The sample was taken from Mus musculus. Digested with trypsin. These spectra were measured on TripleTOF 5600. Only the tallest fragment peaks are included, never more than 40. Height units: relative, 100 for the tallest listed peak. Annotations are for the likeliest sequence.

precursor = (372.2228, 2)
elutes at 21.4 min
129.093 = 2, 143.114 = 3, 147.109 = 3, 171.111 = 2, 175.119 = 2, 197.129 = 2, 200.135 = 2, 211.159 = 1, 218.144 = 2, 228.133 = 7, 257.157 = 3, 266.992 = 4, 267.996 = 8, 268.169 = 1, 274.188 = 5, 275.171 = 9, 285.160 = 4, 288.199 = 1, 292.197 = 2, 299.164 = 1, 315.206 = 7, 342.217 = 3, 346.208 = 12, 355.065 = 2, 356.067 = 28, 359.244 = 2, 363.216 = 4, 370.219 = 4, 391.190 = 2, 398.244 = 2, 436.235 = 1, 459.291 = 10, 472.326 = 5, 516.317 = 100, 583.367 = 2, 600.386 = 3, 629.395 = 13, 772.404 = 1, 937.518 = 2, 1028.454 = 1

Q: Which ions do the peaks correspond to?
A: [(275.17, "y3 +GAK"), (346.21, "y4 +A"), (459.29, "y5 +L"), (516.32, "y6 +G"), (629.40, "y7 +L"), (315.21, "y7^2+"), (228.13, "b3 +GGL"), (285.16, "b4 +G"), (398.24, "b5 +L"), (363.22, "parent-H2O^2+"), (171.11, "GL internal")]

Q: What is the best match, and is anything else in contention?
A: GGLGLAGAK
Assignment confidence: high
Other candidates: nothing close

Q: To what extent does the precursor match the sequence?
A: The calculated m/z equals 372.2241; accordingly, the error equals -3.6 ppm.

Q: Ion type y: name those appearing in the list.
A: y3, y4, y5, y6 and y7.